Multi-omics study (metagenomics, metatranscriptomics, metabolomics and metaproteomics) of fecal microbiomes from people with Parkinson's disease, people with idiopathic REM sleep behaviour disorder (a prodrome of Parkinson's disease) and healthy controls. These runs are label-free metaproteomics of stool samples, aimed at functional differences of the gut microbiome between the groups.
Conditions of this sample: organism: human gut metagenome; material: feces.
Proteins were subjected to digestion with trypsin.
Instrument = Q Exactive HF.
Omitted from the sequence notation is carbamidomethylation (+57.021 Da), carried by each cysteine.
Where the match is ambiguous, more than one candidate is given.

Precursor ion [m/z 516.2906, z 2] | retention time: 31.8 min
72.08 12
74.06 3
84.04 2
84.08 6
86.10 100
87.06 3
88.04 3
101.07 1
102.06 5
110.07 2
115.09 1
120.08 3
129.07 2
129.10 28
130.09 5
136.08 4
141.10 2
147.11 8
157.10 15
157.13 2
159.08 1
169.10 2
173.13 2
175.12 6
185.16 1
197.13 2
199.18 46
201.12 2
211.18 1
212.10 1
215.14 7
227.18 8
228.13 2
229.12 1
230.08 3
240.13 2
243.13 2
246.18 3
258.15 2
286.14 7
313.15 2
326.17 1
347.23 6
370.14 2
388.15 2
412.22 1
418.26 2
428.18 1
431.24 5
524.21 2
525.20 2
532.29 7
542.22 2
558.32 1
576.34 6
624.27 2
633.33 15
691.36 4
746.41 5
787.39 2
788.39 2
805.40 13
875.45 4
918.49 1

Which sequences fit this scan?
LINDGTATVK
Probability correct: 99%

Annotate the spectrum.
147.11 y1 | 246.18 y2 | 347.23 y3 | 418.26 y4 | 576.34 y6 | 691.36 y7 | 805.40 y8 | 918.49 y9 | 227.18 b2 | 129.10 y1-H2O | 130.09 y1-NH3 | 558.32 y6-H2O | 787.39 y8-H2O | 199.18 a2 | 159.08 GT internal | 173.13 TV-CO internal | 201.12 TV internal | 228.13 IN internal | 230.08 ND internal | 388.15 NDGT internal | 72.08 immonium V | 74.06 immonium T | 84.08 immonium K-NH3 | 86.10 immonium L/I | 87.06 immonium N | 88.04 immonium D

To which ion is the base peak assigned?
Identity of m/z 86.10: immonium L/I - the immonium ion of leucine or isoleucine.

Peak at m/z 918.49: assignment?
m/z 918.49: y9, the last 9 residues (INDGTATVK), charge 1+.

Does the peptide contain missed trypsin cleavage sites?
Missed cleavages: none.